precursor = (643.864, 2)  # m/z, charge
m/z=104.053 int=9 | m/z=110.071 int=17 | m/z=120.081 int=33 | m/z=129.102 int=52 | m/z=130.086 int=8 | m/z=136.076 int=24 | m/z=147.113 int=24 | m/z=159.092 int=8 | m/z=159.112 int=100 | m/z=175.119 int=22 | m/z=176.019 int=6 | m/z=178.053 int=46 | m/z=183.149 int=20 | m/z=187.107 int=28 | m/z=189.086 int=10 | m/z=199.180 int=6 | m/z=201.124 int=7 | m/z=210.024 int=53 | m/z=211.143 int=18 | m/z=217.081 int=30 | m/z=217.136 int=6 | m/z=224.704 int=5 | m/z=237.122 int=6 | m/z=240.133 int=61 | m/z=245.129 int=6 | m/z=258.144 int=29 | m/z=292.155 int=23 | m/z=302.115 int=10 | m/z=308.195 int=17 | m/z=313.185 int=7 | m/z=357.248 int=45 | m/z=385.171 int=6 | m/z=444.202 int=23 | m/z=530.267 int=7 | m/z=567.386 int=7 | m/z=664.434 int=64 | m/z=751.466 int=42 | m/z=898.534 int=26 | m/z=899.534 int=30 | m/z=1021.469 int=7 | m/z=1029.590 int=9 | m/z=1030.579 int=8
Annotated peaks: 104.053 immonium M; 120.081 immonium F; 129.102 y1-H2O+; 130.086 y1-NH3+; 147.113 y1+; 240.133 b3-H2O+; 258.144 b3+; 308.195 int(PPL); 357.248 y3+; 567.386 y5+; 664.434 y6+; 751.466 y7+; 898.534 y8+; 1029.590 y9+
Sequences that fit: {"GSLMFSPPLPLK": "99%"}
Theoretical neutral mass: 1285.7104 Da
Explained intensity: 44%
Bonds covered: 7 of 11
Observed mass: 1285.713 Da
Stretches of unproven order: G1-L3, P8-L9, P10-L11

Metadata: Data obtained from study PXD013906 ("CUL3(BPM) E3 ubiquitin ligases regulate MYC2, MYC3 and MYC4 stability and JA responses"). The sample was obtained from Arabidopsis thaliana. The study asks which proteins associate with the BPM substrate adaptors of CUL3-based E3 ubiquitin ligases that regulate the jasmonate transcription factors MYC2, MYC3 and MYC4. GFP-BPM6 complexes were immunoprecipitated from transgenic Arabidopsis seedlings with anti-GFP beads, with anti-HA beads as negative controls, in biological duplicates each split into three affinity purification replicates. Recorded for this sample: material: seedlings; genotype: 35S:GFP-BPM6 overexpression; extract: co-immunoprecipitation. Proteolytic enzyme: trypsin. MS instrument: Q Exactive.